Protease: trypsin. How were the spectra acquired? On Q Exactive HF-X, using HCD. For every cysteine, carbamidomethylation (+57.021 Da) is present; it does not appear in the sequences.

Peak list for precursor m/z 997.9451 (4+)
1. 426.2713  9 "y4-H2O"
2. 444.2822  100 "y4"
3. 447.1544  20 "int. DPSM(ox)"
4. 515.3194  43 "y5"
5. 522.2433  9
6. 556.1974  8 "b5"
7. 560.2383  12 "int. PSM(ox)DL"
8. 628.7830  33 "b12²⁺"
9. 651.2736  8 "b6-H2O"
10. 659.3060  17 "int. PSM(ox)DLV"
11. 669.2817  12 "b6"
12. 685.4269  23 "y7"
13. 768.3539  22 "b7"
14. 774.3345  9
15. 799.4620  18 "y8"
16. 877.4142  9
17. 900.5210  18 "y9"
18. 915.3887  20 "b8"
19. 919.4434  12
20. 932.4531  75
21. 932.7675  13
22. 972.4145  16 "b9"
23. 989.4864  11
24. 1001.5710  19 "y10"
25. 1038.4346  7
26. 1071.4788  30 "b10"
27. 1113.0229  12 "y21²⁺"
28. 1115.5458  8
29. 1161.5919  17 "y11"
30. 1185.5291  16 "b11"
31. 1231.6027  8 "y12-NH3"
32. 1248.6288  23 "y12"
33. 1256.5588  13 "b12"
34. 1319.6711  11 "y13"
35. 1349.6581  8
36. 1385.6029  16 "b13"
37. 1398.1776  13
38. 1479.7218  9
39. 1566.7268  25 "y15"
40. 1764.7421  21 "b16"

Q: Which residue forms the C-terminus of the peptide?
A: That is lysine (K).

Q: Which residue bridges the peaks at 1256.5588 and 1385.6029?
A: A difference of 129.0441 is observed; it matches glutamate (E), residue mass 129.0426.

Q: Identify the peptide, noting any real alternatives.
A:
1) DDSHTIVM(ox)GVNAETYDPSM(ox)DLVSCASCTTNGLAPTVK (99%)